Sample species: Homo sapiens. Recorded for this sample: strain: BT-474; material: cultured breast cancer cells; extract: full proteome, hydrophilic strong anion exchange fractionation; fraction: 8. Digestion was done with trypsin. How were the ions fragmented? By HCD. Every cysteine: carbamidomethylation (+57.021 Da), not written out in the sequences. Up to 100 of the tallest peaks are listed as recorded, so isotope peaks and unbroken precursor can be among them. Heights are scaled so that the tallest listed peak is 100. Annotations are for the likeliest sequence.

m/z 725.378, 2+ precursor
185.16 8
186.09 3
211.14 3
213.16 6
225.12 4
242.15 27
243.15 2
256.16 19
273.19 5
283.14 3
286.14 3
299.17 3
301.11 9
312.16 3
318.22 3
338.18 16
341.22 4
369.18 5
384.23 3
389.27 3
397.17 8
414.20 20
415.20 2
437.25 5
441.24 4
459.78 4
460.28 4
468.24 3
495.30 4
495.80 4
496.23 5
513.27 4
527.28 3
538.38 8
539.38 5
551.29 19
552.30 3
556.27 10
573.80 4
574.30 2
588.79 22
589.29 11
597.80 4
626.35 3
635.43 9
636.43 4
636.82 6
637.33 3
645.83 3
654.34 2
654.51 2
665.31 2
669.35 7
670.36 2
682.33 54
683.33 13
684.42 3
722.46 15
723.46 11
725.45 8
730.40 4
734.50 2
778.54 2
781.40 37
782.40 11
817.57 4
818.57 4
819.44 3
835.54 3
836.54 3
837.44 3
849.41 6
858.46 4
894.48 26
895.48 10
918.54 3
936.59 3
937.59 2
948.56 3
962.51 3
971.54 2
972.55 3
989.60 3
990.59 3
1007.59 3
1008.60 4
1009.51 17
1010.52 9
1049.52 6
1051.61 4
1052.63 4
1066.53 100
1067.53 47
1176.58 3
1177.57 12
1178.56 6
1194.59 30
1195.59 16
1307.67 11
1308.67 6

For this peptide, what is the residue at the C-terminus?
Arginine, R.

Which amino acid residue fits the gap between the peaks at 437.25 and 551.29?
For a gap of 114.04, the match is asparagine (N), with residue mass 114.04.

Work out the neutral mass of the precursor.
Mass (neutral) 1448.741 Da, computed as (m/z − 1.00728) × 2.

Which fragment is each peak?
338.18 -> y2, 437.25 -> y3, 551.29 -> y4, 682.33 -> y5, 781.40 -> y6, 894.48 -> y7, 1009.51 -> y8, 1066.53 -> y9, 1194.59 -> y10, 597.80 -> y10 2+, 1307.67 -> y11, 654.34 -> y11 2+, 256.16 -> b2, 384.23 -> b3, 441.24 -> b4, 556.27 -> b5, 669.35 -> b6, 665.31 -> y5-NH3, 1176.58 -> y10-H2O, 1177.57 -> y10-NH3, 588.79 -> y10-H2O 2+, 645.83 -> y11-NH3 2+, 185.16 -> internal LV-CO, 186.09 -> internal QG, 213.16 -> internal LV, 242.15 -> internal LQ, 286.14 -> internal GDL, 299.17 -> internal LQG, 301.11 -> internal QGD, 414.20 -> internal LQGD, 243.15 -> internal LQ isotope, 415.20 -> internal LQGD isotope, 552.30 -> y4 isotope, 589.29 -> y10-H2O 2+ isotope, 670.36 -> b6 isotope, 683.33 -> y5 isotope, 782.40 -> y6 isotope, 895.48 -> y7 isotope, 1010.52 -> y8 isotope, 1067.53 -> y9 isotope, 1178.56 -> y10-NH3 isotope, 1195.59 -> y10 isotope, 1308.67 -> y11 isotope

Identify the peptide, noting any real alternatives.
[+43.0058]-VLQGDLVMNVYR (prob. 99%)